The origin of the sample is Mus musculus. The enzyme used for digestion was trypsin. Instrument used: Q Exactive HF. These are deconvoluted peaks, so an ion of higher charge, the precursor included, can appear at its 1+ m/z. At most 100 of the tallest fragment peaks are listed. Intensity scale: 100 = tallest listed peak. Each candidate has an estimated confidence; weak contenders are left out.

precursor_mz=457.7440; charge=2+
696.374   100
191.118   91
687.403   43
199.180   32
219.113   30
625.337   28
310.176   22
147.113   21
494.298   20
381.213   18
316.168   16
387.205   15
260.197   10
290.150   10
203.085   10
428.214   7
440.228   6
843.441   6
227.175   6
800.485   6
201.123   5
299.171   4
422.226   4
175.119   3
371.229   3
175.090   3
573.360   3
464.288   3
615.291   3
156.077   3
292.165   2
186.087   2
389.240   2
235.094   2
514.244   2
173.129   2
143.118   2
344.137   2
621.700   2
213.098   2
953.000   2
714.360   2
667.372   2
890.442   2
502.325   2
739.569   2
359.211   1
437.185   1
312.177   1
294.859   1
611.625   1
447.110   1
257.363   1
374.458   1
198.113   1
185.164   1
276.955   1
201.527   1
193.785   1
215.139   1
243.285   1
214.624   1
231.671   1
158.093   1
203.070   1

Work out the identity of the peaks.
{"y1": 147.11, "int. AM-CO": 175.09, "a2": 191.12, "int. AM": 203.09, "b2": 219.11, "b3": 290.15, "y2-H2O": 292.17, "y2": 310.18, "int. AMI": 316.17, "y3": 381.21, "int. AMIA": 387.21, "y7++": 422.23, "y4": 494.30, "y5": 625.34, "y6": 696.37, "y7": 843.44}

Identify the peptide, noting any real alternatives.
AFAMIAYK
P(correct): 99%
Alternative assignments: none found

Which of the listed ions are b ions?
b2 and b3.

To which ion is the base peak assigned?
That peak, m/z 696.374, is y6: the last 6 residues (AMIAYK), charge 1+.